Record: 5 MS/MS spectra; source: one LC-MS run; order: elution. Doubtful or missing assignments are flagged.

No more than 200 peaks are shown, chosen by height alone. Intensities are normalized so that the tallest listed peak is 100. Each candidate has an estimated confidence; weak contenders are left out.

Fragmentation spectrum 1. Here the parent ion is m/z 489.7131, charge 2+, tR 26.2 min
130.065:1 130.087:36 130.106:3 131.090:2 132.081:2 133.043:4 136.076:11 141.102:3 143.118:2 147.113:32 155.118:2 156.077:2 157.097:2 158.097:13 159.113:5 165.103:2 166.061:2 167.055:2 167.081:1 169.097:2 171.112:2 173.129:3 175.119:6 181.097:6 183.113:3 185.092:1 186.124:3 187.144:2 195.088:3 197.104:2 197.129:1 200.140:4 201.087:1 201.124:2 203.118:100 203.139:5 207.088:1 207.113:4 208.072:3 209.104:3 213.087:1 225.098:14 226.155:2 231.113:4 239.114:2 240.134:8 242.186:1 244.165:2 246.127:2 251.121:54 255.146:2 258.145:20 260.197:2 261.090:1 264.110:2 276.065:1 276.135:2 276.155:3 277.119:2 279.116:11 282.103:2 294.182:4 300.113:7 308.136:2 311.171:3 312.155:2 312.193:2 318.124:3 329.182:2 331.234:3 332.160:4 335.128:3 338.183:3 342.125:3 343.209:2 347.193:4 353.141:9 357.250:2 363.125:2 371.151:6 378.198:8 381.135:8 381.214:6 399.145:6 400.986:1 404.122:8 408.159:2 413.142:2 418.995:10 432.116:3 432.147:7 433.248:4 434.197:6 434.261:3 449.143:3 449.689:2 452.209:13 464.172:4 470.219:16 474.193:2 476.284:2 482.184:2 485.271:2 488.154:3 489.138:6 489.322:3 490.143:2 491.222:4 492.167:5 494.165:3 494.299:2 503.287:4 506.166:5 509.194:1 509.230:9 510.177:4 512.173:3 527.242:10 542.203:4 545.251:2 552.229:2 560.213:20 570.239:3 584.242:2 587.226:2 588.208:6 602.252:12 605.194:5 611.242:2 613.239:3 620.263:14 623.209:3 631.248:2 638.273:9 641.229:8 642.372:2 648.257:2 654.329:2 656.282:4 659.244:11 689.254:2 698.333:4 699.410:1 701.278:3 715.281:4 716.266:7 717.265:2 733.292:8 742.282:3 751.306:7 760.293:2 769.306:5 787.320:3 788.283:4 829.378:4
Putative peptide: FMETVAEK and an aluminium ion in place of three protons (+23.958 Da), position not fixed by the fragments [0.90]
Protein: Clusterin (CLU, Q29482) | Position in protein: 430-437
Assignments: y1-NH3 at 130.087; y1-NH3 isotope at 131.090; y1 at 147.113; a2 at 251.121; b2 at 279.116; y2-H2O at 282.103; y2 at 300.113; y3-H2O at 353.141; y3 at 371.151; b3 at 408.159; y4-H2O at 452.209; y4 at 470.219

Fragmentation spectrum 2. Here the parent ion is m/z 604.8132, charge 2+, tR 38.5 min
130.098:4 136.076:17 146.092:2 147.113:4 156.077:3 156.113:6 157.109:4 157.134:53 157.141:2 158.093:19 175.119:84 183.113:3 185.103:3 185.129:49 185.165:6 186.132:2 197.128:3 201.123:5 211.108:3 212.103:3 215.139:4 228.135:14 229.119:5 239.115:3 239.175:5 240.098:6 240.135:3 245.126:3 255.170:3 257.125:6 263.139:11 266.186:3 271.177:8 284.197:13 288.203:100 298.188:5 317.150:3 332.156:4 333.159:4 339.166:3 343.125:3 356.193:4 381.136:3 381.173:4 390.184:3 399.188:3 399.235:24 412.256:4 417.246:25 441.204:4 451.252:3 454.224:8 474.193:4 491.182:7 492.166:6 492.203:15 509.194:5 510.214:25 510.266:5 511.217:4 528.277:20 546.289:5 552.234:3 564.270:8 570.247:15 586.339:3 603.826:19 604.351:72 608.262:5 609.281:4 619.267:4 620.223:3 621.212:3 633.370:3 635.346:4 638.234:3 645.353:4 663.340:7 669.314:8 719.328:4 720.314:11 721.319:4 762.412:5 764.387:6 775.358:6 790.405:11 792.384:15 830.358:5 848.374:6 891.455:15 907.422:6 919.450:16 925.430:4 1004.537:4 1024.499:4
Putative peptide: no reliable match

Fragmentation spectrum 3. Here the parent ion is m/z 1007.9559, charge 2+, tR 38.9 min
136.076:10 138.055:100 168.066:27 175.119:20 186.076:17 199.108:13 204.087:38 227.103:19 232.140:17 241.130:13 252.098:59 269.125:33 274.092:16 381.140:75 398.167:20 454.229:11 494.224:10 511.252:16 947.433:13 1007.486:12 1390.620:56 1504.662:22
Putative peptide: no reliable match

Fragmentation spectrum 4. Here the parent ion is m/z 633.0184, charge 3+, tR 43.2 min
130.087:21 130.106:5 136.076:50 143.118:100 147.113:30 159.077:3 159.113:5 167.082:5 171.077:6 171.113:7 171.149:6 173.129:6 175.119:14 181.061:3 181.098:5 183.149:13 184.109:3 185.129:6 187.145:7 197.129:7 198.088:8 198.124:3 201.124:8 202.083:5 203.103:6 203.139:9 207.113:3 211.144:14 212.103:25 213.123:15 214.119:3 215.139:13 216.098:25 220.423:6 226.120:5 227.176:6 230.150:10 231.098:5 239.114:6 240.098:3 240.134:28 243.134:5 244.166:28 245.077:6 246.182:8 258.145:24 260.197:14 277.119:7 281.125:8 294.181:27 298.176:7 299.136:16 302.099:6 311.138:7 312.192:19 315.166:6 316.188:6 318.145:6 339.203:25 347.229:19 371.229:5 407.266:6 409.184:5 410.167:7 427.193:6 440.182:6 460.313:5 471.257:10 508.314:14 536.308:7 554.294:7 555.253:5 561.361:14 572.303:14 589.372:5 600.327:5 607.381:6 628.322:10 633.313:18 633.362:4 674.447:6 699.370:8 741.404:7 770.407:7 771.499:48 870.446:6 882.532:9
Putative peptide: [Carbamidomethyl]-LSVNTPNSQQPLTITVK [0.90]
Theoretical neutral mass: 1896.0316 Da | Protein: Complement C3 (C3, A0A9L0SDT3) | Position in protein: 407-423
Assignments: y1-NH3 at 130.087; a1 at 143.118; y1 at 147.113; b1 at 171.113; a2 at 230.150; b2-H2O at 240.134; y2 at 246.182; b2 at 258.145; internal PNS-H2O at 281.125; internal PLT-H2O at 294.181; internal TIT-H2O at 298.176; internal PNS at 299.136; internal PLT at 312.192; internal VNT at 315.166; internal TIT at 316.188; b3-H2O at 339.203; y3 at 347.229; internal NTPN at 427.193; y4 at 460.313; b4 at 471.257; b5-H2O at 554.294; internal PNSQQ at 555.253; y5 at 561.361; b5 at 572.303; y6 at 674.447; y7 at 771.499; y8-NH3 at 882.532

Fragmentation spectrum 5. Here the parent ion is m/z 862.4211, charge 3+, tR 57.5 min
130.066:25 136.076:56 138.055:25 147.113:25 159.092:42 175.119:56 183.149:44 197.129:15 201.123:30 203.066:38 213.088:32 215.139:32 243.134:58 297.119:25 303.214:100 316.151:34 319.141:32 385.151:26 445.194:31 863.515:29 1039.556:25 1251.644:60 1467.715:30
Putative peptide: SDIEIENGFISEPDFTYPLN[Deamidated]KR [0.90]
Theoretical neutral mass: 2584.2333 Da | Protein: Complement factor H (CFH, F7E3H8) | Position in protein: 459-480
Assignments: Imm-Y at 136.076; y1 at 175.119; internal IS at 201.123; b2 at 203.066; internal PD at 213.088; internal IE-CO at 215.139; internal IE at 243.134; y2 at 303.214; b3 at 316.151; internal NGF at 319.141; b4 at 445.194; y8 at 1039.556; y10 at 1251.644; y12 at 1467.715

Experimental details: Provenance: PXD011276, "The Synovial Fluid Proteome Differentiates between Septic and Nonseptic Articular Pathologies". Biological source: Equus caballus. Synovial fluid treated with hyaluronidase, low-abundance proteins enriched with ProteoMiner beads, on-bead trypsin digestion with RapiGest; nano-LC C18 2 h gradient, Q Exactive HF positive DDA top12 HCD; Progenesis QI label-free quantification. Experimental condition: material: synovial fluid; health: healthy; collection: post mortem, abattoir; extract: ProteoMiner low-abundance protein enrichment, on-bead tryptic digest. Protease for the digest: trypsin.